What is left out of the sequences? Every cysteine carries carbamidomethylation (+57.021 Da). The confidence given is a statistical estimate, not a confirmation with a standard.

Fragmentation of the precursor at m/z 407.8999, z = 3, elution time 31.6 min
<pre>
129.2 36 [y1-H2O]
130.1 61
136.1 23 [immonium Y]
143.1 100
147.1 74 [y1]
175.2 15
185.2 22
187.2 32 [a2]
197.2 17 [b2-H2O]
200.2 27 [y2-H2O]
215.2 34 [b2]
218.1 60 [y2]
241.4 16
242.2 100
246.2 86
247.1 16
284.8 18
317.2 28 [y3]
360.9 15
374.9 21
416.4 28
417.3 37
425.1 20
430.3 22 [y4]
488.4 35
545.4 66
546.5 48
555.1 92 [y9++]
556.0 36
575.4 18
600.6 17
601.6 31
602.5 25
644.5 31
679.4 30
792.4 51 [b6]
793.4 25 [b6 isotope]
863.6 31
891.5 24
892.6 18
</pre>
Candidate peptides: {"ITRYEELVAK": "99%"}
Modified residues: none; Calculated monoisotopic mass: 1220.6765 Da; Cleavages seen: 6 of 9; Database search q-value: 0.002; Species: Methylorubrum extorquens; Measured neutral mass: 1220.678 Da; Residues whose order the peaks leave open: R3-E6

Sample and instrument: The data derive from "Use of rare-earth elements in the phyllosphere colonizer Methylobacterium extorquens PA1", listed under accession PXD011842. The material is from Methylorubrum extorquens PA1. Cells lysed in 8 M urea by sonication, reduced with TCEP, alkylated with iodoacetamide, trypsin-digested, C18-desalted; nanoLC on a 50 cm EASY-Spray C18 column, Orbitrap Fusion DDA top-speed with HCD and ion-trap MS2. Experimental condition: strain: PA1; material: bacterial cells. enzyme=trypsin. MS/MS on Orbitrap Fusion, fragmentation by HCD. Low-resolution MS/MS; allow 0.5 m/z on fragment masses.